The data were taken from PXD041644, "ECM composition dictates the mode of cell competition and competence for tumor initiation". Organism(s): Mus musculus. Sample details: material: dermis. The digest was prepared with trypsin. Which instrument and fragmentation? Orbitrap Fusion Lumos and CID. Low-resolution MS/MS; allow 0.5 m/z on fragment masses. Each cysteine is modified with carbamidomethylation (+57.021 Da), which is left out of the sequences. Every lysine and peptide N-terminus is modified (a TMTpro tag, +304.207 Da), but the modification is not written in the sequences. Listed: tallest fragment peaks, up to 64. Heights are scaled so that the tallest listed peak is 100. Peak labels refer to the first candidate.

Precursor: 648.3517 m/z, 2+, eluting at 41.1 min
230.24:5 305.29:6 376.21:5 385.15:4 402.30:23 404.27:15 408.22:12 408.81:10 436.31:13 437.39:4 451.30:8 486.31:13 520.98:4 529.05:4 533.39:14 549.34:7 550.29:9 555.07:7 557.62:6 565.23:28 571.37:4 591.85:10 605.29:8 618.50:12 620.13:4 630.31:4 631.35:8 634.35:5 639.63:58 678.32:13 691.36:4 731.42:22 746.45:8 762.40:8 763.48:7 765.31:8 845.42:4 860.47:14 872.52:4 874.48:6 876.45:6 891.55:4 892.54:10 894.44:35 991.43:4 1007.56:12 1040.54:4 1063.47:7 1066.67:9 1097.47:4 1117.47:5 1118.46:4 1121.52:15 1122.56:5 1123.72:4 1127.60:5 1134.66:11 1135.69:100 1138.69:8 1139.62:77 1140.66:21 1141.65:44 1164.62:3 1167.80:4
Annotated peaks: y3 at 402.30 | y5 at 618.50 | y6 at 731.42 | y7 at 860.47 | b1 at 436.31 | b2 at 565.23 | b3 at 678.32 | b4 at 765.31 | b5 at 894.44 | b6 at 1007.56 | b7 at 1121.52 | y3-NH3 at 385.15 | b5-H2O at 876.45 | a1 at 408.22 | p-H2O++ at 639.63 | b1 isotope at 437.39 | b7 isotope at 1122.56
Candidate sequences:
1. MEISELNR (firm, 99%)
Formula: C48[13C]7H95N13[15N]2O18S
Calculated mass: 1294.6876 Da
Precursor error: +1.0 ppm
Cleavages seen: 7 of 7
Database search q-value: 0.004
Residues the ladder does not order: none